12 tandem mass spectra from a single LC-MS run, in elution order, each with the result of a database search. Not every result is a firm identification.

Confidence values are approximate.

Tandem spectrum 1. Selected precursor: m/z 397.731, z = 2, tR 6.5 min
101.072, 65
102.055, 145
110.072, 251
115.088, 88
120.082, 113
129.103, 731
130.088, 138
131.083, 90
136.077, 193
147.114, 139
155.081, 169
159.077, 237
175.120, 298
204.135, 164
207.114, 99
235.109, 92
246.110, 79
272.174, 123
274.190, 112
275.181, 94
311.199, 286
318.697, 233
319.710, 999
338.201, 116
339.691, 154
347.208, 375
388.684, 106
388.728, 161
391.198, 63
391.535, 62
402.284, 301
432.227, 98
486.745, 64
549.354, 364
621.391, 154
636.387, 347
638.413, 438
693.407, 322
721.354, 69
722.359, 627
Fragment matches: 120.082 -> imm(F); 131.083 -> a2; 159.077 -> b2; 175.120 -> y1; 246.110 -> b3; 274.190 -> y2; 275.181 -> y4++; 318.697 -> y5++; 338.201 -> y6-H2O++; 347.208 -> y6++; 388.728 -> prec-H2O++; 402.284 -> y3; 549.354 -> y4; 636.387 -> y5; 693.407 -> y6
Best candidate: TGSFKVR
Match probability: 0.99
Protein match: threonine ammonia-lyase (DEACI_0163, A0A8S0XUL3); Protein positions: 48-54; Organism: Acididesulfobacillus acetoxydans

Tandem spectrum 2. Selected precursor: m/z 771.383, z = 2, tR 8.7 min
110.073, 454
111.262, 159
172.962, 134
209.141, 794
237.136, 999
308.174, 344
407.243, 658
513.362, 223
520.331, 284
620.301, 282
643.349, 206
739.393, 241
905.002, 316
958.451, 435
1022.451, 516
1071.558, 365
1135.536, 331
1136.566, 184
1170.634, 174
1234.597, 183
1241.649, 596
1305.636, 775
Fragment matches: 110.073 -> imm(H); 209.141 -> a2; 237.136 -> b2; 308.174 -> b3; 407.243 -> b4; 520.331 -> b5; 1022.451 -> y11; 1135.536 -> y12; 1234.597 -> y13; 1305.636 -> y14
Best candidate: HVAVIGGGNSAM[Oxidation]DAAR
Match probability: 0.90
Protein match: Selenate reductase, YgfK subunit (DEACI_0297, A0A8S0Y4I8); Protein positions: 688-703; Organism: Acididesulfobacillus acetoxydans

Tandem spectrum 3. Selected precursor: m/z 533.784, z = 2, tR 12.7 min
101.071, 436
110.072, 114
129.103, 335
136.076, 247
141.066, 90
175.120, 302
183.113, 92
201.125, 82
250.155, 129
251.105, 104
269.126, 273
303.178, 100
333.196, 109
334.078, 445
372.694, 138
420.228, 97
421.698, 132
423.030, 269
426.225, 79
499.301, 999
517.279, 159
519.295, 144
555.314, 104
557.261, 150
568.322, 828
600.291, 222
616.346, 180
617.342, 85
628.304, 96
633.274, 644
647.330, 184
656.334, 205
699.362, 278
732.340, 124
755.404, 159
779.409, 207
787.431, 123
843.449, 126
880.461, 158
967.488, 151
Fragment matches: 136.076 -> imm(Y); 175.120 -> y1; 517.279 -> y4; 616.346 -> y5; 779.409 -> y6; 880.461 -> y7; 967.488 -> y8
Best candidate: VSTYVNEVR
Match probability: 0.99
Protein match: Bacterial capsule synthesis protein PGA_cap YfkN (DEACI_0585, A0A8S0WNU7); Protein positions: 574-582; Organism: Acididesulfobacillus acetoxydans

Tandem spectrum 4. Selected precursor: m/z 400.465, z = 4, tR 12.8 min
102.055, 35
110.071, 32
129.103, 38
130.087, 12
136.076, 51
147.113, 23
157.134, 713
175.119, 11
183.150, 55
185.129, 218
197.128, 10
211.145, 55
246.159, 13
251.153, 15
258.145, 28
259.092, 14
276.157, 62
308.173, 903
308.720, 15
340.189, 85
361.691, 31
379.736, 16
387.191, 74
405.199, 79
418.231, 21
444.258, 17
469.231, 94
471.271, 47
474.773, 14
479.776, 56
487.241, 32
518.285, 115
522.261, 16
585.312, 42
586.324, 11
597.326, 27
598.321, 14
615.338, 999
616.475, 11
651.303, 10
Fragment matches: 102.055 -> imm(E); 110.071 -> imm(H); 136.076 -> imm(Y); 175.119 -> y1; 246.159 -> y2; 361.691 -> y6++; 418.231 -> y7++; 471.271 -> y4; 474.773 -> y8++; 522.261 -> b4; 585.312 -> y5; 651.303 -> b5
Best candidate: KTEYELLHNPQAR
Match probability: 0.90
Protein match: Control of competence regulator ComK, YlbF/YmcA (DEACI_0469, A0A8S0X373); Protein positions: 29-41; Organism: Acididesulfobacillus acetoxydans

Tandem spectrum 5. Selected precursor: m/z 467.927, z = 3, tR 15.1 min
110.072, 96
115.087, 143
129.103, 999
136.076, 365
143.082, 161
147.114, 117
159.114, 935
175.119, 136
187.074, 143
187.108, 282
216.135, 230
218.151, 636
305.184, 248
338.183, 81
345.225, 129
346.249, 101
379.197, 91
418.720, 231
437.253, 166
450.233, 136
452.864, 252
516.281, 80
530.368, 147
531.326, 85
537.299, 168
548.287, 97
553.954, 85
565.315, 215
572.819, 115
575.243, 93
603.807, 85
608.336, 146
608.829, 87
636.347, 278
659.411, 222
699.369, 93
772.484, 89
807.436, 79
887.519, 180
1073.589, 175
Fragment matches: 115.087 -> AA-CO internal; 129.103 -> y1-H2O; 143.082 -> AA internal; 147.114 -> y1; 159.114 -> a2; 187.074 -> GE internal; 187.108 -> b2; 218.151 -> y2; 346.249 -> y3; 530.368 -> y5; 537.299 -> y10++; 572.819 -> y11++; 608.336 -> y12++; 659.411 -> y6; 887.519 -> y8; 1073.589 -> y10
Best candidate: SVAAGEDLEAIKAK
Match probability: 0.99
Protein match: Chaperone protein DnaK (dnaK, A0A8S0WDN3); Protein positions: 545-558; Organism: Acididesulfobacillus acetoxydans

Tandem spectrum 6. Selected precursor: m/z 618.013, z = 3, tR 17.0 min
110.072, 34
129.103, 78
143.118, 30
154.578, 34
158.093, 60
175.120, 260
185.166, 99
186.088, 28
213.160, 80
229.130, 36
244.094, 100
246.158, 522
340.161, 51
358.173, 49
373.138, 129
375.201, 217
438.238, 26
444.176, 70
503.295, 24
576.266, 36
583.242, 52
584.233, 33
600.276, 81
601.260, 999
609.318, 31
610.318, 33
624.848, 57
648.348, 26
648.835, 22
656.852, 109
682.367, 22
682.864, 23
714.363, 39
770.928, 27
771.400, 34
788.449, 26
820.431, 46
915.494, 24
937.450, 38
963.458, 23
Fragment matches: 158.093 -> y1-NH3; 175.120 -> y1; 185.166 -> a2; 213.160 -> b2; 624.848 -> y11-CH4SO++; 656.852 -> y11++; 682.367 -> y12-CH4SO++; 682.864 -> y12-CH4SO++ 13C; 714.363 -> y12++
Best candidate: LVVIDPEGGRQPM[Oxidation]LRR
Match probability: 0.90
Protein match: asparagine synthase (glutamine-hydrolyzing) (DEACI_2460, A0A8S0WZ31); Protein positions: 51-66; Organism: Acididesulfobacillus acetoxydans

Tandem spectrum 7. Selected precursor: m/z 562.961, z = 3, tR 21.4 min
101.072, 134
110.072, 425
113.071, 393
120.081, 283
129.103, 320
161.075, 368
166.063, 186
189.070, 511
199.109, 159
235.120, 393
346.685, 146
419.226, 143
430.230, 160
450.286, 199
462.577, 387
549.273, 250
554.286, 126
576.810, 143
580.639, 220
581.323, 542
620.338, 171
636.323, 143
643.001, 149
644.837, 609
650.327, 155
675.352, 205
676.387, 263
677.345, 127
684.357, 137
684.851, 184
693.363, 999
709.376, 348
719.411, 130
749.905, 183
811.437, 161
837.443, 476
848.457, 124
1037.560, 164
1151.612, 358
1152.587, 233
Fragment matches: 101.072 -> imm(Q); 110.072 -> imm(H); 120.081 -> imm(F); 129.103 -> y1-H2O; 161.075 -> a2; 189.070 -> b2; 235.120 -> PH internal; 346.685 -> y5-NH3++; 419.226 -> y7++; 450.286 -> y3; 462.577 -> y12+++; 581.323 -> y4; 636.323 -> y11-NH3++; 644.837 -> y11++; 684.357 -> y12-H2O++; 684.851 -> y12-NH3++; 693.363 -> y12++; 749.905 -> y13++; 837.443 -> y7; 1037.560 -> y9; 1151.612 -> y10
Best candidate: GMLPHNSLGAQMFRK
Match probability: 0.99
Protein match: Large ribosomal subunit protein uL13 (rplM, A0A8S0XVB5); Protein positions: 107-121; Organism: Acididesulfobacillus acetoxydans

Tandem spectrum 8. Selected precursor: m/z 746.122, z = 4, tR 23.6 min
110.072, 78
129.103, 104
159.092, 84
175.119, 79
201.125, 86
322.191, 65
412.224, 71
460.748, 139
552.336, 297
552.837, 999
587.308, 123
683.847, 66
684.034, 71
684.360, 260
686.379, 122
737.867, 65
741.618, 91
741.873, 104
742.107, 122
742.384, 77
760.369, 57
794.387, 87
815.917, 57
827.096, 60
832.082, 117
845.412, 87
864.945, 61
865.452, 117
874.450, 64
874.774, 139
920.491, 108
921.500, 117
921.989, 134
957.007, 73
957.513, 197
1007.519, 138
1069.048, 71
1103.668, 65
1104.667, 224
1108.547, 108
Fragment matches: 110.072 -> imm(H); 159.092 -> imm(W); 175.119 -> y1; 412.224 -> y7++; 460.748 -> y8++; 587.308 -> y5; 686.379 -> y6; 741.618 -> prec-H2O++++; 741.873 -> prec-NH3++++; 760.369 -> y20+++; 845.412 -> b15++; 874.450 -> y23+++; 920.491 -> y8; 921.500 -> y8 13C; 1007.519 -> y9
Best candidate: MTQKLTPRGPDDEGYWVSPHVAFGHR
Match probability: 0.90
Protein match: asparagine synthase (glutamine-hydrolyzing) (DEACI_2460, A0A8S0WZ31); Protein positions: 24-49; Organism: Acididesulfobacillus acetoxydans

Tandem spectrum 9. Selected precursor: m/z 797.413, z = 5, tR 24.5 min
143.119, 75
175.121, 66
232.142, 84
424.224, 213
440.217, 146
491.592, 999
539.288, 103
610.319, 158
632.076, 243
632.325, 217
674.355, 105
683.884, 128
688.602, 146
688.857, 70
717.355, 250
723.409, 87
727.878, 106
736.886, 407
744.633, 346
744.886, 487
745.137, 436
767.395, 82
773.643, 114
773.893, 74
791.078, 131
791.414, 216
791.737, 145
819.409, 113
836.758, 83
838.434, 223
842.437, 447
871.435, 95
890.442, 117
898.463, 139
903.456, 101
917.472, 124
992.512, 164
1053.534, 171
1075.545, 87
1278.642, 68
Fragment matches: 143.119 -> a2; 175.121 -> y1; 232.142 -> y2; 424.224 -> y8++; 440.217 -> PVNE internal; 491.592 -> y14+++; 539.288 -> PVNEV internal; 610.319 -> b6; 727.878 -> y14-H2O++; 736.886 -> y14++; 767.395 -> y22+++; 842.437 -> y24+++; 898.463 -> y26+++; 917.472 -> y27+++; 992.512 -> y30+++
Best candidate: AVPVNEVALDPGAGPAPQADLDAKVDPRTVGDSGVRTDGR
Match probability: 0.90
Protein match: UPF0251 protein DEACI_1024 (DEACI_1024, A0A8S0WWQ1); Protein positions: 127-166; Organism: Acididesulfobacillus acetoxydans

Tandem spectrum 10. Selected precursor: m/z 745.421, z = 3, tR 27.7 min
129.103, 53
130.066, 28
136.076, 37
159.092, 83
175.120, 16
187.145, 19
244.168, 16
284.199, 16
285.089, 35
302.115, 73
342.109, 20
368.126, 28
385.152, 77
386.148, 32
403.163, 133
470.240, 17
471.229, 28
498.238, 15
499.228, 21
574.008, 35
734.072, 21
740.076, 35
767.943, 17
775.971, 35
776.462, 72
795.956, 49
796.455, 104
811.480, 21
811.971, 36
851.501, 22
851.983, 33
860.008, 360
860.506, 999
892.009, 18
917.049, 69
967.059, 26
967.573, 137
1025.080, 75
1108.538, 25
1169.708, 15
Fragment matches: 129.103 -> y1-H2O; 159.092 -> imm(W); 284.199 -> LLG internal; 302.115 -> b2; 385.152 -> b3-H2O; 403.163 -> b3; 498.238 -> b4-H2O; 775.971 -> y14++; 811.480 -> y15++; 851.501 -> y16-NH3++; 860.008 -> y16++; 967.059 -> y18++
Best candidate: WDTLPAPERPETAALLGLRK
Match probability: 0.60

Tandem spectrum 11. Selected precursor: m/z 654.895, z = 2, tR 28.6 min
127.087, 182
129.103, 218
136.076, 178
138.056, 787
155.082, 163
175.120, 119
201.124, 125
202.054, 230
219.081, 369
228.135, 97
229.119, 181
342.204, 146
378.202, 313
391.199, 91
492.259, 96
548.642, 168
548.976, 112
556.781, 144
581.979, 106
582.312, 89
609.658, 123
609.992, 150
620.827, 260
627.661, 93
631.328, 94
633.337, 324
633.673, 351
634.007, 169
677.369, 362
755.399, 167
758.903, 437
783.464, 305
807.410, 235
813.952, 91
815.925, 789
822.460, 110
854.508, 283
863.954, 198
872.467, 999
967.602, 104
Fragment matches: 129.103 -> y1-H2O; 201.124 -> a2; 229.119 -> b2; 342.204 -> b3; 783.464 -> y7; 854.508 -> y8; 967.602 -> y9
Best candidate: EVLIAPDTPILK
Match probability: 0.90
Protein match: Mannose-1-phosphate guanyltransferase (DEACI_2049, A0A8S0WA67); Protein positions: 6-17; Organism: Acididesulfobacillus acetoxydans

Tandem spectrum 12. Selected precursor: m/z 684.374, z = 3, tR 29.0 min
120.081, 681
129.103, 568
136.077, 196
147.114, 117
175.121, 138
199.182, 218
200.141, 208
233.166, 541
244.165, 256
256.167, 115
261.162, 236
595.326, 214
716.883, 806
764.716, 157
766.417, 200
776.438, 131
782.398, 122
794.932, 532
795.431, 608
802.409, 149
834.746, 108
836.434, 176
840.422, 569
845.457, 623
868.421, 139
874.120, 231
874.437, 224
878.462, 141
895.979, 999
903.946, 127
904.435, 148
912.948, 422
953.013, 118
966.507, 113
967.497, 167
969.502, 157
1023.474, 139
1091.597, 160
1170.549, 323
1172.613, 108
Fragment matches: 120.081 -> imm(F); 175.121 -> y1; 233.166 -> a2; 261.162 -> b2; 595.326 -> y10++; 716.883 -> y13++; 766.417 -> y14++; 794.932 -> y15++; 795.431 -> y15++ 13C; 845.457 -> y16++; 895.979 -> y17++; 1172.613 -> y10-NH3
Best candidate: FLTTGVGSVPFARTEEALR
Match probability: 0.90
Protein match: Methionine synthase vitamin-B12 independent (DEACI_0215, A0A8S0VYC9); Protein positions: 26-44; Organism: Acididesulfobacillus acetoxydans

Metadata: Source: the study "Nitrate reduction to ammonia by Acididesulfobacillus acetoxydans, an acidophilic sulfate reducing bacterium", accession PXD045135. The analysed material came from Acididesulfobacillus acetoxydans. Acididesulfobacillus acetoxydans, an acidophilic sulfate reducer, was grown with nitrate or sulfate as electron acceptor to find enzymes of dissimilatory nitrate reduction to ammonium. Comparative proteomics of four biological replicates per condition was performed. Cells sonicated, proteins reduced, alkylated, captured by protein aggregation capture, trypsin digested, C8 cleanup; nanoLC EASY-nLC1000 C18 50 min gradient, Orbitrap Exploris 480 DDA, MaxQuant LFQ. Sample conditions: strain: DSM 29876; material: cells; medium: anoxic basal medium with glycerol and yeast extract; time: mid-exponential phase; treatment: sulfate as electron acceptor (20 mM sulfate). The peptides come from proteins digested with trypsin. Spectra were recorded on Orbitrap Exploris 480 using HCD fragmentation.